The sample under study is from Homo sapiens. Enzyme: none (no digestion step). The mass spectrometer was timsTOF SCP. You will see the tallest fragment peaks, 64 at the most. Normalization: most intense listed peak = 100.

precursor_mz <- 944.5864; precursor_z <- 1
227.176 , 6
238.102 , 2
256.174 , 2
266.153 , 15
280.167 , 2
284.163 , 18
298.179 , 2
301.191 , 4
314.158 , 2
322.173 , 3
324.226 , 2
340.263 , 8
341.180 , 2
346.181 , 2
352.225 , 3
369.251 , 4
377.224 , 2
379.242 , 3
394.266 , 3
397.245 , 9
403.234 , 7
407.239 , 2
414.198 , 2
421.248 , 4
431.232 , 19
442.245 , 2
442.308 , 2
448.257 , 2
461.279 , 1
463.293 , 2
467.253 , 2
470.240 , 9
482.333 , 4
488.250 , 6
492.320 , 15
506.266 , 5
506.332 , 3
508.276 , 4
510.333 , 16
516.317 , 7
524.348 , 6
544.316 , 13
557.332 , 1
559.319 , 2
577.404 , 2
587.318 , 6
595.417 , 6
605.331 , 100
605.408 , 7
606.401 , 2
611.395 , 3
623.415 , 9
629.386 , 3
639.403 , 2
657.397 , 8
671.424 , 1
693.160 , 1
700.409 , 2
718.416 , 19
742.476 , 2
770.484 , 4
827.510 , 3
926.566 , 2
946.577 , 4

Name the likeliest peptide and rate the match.
ILLPSVFGV 99%

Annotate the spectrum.
322.17  y3
421.25  y4
508.28  y5
605.33  y6
718.42  y7
227.18  b2
340.26  b3
524.35  b5
623.42  b6
770.48  b7
827.51  b8
403.23  y4-18
587.32  y6-18
700.41  y7-18
506.33  b5-18
605.41  b6-18
595.42  a6
926.57  prec-18
266.15  int(PSV-18)
280.17  int(LPS-18)
284.16  int(PSV)
298.18  int(LPS)
324.23  int(LLP)
397.25  int(LPSV)
431.23  int(PSVF)
488.25  int(PSVFG)
606.40  b6-18 iso1

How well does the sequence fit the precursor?
Theoretical m/z = 944.5815, thus error = +5.2 ppm.